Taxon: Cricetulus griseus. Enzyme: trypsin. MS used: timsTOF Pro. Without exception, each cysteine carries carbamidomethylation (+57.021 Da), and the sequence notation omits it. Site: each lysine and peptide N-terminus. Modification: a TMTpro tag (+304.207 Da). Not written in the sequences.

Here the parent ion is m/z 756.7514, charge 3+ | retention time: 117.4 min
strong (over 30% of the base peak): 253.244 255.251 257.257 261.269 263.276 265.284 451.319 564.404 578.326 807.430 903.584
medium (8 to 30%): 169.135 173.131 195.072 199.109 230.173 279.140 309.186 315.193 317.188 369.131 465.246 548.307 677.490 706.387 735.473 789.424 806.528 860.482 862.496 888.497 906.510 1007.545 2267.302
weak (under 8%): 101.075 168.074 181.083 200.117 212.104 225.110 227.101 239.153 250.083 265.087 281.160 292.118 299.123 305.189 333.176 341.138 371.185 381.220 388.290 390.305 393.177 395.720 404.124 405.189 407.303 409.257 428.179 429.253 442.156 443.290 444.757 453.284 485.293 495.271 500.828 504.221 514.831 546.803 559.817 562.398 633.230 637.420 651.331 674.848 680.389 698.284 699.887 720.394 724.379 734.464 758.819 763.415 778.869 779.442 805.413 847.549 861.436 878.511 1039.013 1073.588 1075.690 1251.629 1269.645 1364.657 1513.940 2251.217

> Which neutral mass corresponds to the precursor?
M = (m/z − 1.00728) × 3 = 2267.232 Da.

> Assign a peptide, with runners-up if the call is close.
CLQTVTEDNPELLK
Est. probability: 99%

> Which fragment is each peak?
443.290	y5-18^2
451.319	y1
465.246	b1
564.404	y2
578.326	b2
677.490	y3
706.387	b3
779.442	a4
789.424	b4-18
806.528	y4
807.430	b4
878.511	a5
888.497	b5-18
903.584	y5
906.510	b5
1007.545	b6
1251.629	b8

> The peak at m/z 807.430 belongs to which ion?
At m/z 807.430: b4, corresponding to the first 4 residues (CLQT), charge 1+.

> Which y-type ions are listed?
y1, y2, y3, y4 and y5.